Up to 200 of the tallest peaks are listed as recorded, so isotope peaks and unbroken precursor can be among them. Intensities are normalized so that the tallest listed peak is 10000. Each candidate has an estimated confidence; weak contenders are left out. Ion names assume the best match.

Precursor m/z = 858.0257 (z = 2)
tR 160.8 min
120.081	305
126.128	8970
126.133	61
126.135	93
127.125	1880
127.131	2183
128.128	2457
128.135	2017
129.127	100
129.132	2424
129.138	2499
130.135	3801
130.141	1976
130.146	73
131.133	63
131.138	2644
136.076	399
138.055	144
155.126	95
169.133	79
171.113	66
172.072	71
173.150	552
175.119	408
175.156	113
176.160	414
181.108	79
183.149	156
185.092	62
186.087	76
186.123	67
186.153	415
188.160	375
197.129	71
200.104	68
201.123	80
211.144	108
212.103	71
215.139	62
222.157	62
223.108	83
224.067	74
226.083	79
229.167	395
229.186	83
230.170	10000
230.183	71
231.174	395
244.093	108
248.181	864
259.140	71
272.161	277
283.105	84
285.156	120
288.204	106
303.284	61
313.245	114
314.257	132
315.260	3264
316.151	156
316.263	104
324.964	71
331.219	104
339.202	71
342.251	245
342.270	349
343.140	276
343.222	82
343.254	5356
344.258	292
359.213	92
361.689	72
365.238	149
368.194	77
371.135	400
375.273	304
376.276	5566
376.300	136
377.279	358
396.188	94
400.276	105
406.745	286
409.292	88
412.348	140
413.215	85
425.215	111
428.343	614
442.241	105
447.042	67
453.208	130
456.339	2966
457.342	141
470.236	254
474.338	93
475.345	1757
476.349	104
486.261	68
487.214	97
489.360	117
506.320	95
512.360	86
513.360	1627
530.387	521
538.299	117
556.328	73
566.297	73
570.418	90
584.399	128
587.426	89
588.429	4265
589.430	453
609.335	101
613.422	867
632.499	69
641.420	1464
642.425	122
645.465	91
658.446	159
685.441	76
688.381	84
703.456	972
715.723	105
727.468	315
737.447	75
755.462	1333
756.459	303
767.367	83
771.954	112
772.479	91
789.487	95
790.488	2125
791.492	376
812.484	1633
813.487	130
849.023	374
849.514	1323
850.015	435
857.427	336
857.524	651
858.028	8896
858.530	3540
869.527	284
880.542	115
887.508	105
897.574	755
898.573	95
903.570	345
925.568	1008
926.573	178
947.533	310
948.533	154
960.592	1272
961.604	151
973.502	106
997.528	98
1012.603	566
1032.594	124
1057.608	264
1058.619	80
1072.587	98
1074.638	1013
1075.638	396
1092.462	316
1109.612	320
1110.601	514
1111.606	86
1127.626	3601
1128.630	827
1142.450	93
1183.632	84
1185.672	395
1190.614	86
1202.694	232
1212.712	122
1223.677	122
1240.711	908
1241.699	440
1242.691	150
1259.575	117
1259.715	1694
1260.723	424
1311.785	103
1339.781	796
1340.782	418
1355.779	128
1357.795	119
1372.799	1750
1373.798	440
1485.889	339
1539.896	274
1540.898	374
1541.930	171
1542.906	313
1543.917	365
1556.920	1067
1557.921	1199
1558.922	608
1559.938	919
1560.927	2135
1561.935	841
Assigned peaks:
- 126.128: tag reporter
- 126.133: tag reporter
- 126.135: tag reporter
- 127.125: tag reporter
- 127.131: tag reporter
- 128.128: tag reporter
- 128.135: tag reporter
- 129.127: tag reporter
- 129.132: tag reporter
- 129.138: tag reporter
- 130.135: tag reporter
- 130.141: tag reporter
- 130.146: tag reporter
- 131.133: tag reporter
- 131.138: tag reporter
- 171.113: int(LG)
- 172.072: int(NG)
- 186.087: int(GQ)
- 201.123: int(IS)
- 230.170: intact tag
- 231.174: intact tag iso1
- 285.156: int(NGI)
- 315.260: a1
- 316.151: int(ISD)
- 316.263: a1 iso1
- 343.254: b1
- 344.258: b1 iso1
- 376.276: y1
- 377.279: y1 iso1
- 413.215: int(LGQN)
- 428.343: a2
- 456.339: b2
- 457.342: b2 iso1
- 475.345: y2
- 476.349: y2 iso1
- 513.360: b3
- 570.418: y3-H2O
- 588.429: y3
- 589.430: y3 iso1
- 613.422: a4
- 641.420: b4
- 642.425: b4 iso1
- 685.441: y4-H2O
- 703.456: y4
- 727.468: a5
- 737.447: b5-H2O
- 755.462: b5
- 756.459: b5 iso1
- 772.479: y5-H2O
- 790.488: y5
- 791.492: y5 iso1
- 812.484: b6
- 813.487: b6 iso1
- 849.023: prec-H2O++
- 849.514: prec-NH3++
- 850.015: prec-NH3++ iso1
- 858.028: prec++
- 858.530: prec++ iso1
- 897.574: a7
- 898.573: a7 iso1
- 903.570: y6
- 925.568: b7
- 926.573: b7 iso1
- 960.592: y7
- 1012.603: b8
- 1057.608: y8-NH3
- 1058.619: y8-NH3 iso1
- 1074.638: y8
- 1075.638: y8 iso1
- 1109.612: b9-H2O
- 1110.601: b9-NH3
- 1111.606: b9-NH3 iso1
- 1127.626: b9
- 1128.630: b9 iso1
- 1185.672: y9-NH3
- 1202.694: y9
- 1212.712: a10
- 1223.677: b10-NH3
- 1240.711: b10
- 1241.699: y10-H2O
- 1259.715: y10
- 1260.723: y10 iso1
- 1311.785: a11
- 1339.781: b11
- 1340.782: b11 iso1
- 1355.779: y11-NH3
- 1372.799: y11
- 1373.798: y11 iso1
Peptide candidates: {"(tmt)-ILGQNGISDLVK(tmt)": "very high, 99%"}
Chemical formula: C71[13C]8H137N17[15N]2O22
Theoretical neutral mass: 1714.0395 Da
Bond coverage: 11 of 11
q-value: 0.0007
Taxon: Homo sapiens
Measured neutral mass: 1714.037 Da
Cleavage: one end was not made by the enzyme
Order taken from the database: none

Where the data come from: Taxonomy: Homo sapiens. Experimental condition: material: lung tissue; clinical group: never-smoker lung adenocarcinoma without EGFR or ALK alteration; extract: tryptic peptides, high-pH reversed-phase fraction, global proteome; fraction: 18. The proteins had been digested by trypsin. Precursors were fragmented using HCD; instrument: Q Exactive.